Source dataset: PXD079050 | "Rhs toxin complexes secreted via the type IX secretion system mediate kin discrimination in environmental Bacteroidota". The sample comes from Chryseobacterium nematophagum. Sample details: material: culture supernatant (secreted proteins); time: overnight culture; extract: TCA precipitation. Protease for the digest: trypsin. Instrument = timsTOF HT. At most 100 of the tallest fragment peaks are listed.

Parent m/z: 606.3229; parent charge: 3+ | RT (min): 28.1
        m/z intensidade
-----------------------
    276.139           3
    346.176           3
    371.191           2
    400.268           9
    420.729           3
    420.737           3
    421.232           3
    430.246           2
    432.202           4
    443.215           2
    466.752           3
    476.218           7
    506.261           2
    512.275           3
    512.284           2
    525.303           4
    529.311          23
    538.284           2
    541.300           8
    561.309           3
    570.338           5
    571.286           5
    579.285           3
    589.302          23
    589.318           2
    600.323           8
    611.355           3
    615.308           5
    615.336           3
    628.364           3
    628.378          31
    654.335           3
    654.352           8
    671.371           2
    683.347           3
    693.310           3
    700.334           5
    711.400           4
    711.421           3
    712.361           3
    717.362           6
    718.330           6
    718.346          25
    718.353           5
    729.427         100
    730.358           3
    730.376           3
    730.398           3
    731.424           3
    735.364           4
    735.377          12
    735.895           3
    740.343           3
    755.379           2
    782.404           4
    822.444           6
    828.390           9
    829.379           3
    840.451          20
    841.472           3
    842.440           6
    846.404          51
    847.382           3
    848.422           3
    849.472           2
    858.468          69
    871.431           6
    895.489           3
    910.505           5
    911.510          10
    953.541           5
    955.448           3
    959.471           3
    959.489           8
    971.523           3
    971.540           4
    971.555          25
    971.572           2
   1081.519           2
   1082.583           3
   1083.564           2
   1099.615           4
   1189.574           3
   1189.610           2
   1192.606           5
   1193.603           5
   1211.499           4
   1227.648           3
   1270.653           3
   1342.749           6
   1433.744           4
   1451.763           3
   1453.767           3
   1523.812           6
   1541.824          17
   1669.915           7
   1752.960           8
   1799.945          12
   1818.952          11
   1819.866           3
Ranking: {"M(ox)KAELEQLETVERPK": "99%"}
Elemental formula: C77H133N21O27S | Error: +3.7 ppm | Explained intensity: 67% | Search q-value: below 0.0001 | Species: Chryseobacterium nematophagum | Measured neutral mass: 1815.947 Da
Marked peaks: 400.268 y3, 529.311 y4, 628.378 y5, 729.427 y6, 858.468 y7, 971.555 y8, 1099.615 y9, 671.371 y11²⁺, 735.895 y12²⁺, 1541.824 y13, 1669.915 y14, 276.139 b2, 476.218 b4, 589.302 b5, 718.346 b6, 846.404 b7, 959.489 b8, 1189.574 b10, 512.284 y4-NH3, 611.355 y5-NH3, 711.421 y6-H2O, 840.451 y7-H2O, 420.729 y7-H2O²⁺, 953.541 y8-H2O, 1082.583 y9-NH3, 541.300 y9-H2O²⁺, 1453.767 y12-NH3, 1523.812 y13-H2O, 525.303 b5-CH4SO, 571.286 b5-H2O, 700.334 b6-H2O, 782.404 b7-CH4SO, 828.390 b7-H2O, 829.379 b7-NH3, 895.489 b8-CH4SO, 561.309 a5, 600.323 p-H2O³⁺, 371.191 int LEQ, 443.215 int AELE